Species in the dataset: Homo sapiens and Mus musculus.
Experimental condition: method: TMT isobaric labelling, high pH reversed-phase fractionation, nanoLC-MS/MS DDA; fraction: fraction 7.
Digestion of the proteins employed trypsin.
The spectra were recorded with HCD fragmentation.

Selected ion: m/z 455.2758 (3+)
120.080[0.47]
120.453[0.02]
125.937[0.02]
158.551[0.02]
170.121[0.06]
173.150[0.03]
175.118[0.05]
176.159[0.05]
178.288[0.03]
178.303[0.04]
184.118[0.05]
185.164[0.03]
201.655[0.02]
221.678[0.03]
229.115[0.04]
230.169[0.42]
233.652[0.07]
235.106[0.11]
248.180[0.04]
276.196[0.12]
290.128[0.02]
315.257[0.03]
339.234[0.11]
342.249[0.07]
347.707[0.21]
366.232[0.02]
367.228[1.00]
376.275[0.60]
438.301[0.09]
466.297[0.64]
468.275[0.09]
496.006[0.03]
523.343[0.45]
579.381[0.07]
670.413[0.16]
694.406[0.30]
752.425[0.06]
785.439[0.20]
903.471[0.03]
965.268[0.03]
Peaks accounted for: 376.275 y1 +K[TMT6plex], 523.343 y2 +F, 670.413 y3 +F, 785.439 y4 +D, 367.228 b1 +[TMT6plex]-H, 184.118 b1^2+, 466.297 b2 +V, 233.652 b2^2+, 579.381 b3 +I, 694.406 b4 +D, 347.707 b4^2+, 339.234 a1, 438.301 a2, 120.080 imm F, 230.169 tag ion
Sequence: [TMT6plex]-HVIDFFK[TMT6plex] (very high, 99%)
Formula: C61[13C]8H104N12[15N]2O14
Backbone bonds with an ion: 6 of 6
Neutral mass: 1362.806 Da
Order not fixed by the main ion series: none